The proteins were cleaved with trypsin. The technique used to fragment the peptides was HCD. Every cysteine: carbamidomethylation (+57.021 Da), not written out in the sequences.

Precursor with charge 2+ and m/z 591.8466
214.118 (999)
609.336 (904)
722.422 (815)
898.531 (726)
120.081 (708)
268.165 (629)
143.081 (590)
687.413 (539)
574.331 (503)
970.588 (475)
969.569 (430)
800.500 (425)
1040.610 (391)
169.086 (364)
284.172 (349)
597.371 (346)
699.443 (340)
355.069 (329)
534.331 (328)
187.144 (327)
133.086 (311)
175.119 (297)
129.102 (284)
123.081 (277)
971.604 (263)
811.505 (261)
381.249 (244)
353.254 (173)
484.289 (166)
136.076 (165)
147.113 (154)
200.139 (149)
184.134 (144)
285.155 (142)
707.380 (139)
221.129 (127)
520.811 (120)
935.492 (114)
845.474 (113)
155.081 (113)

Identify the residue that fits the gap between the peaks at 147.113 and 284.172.
A residue mass of 137.059, that of histidine (H), matches the observed gap of 137.059.

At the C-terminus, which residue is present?
It is lysine (K).

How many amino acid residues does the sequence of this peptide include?
The peptide has 11 residues.

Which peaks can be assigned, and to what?
129.102: y(1)-H2O; 143.081: b(1); 147.113: y(1); 214.118: b(2); 284.172: y(2); 285.155: b(3); 484.289: y(4); 520.811: y(10)++; 597.371: y(5); 811.505: y(7); 898.531: y(8); 969.569: y(9); 1040.610: y(10)

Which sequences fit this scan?
[+43.0058]-VAASTLLSLHK 99%

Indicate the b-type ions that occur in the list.
b1, b2 and b3.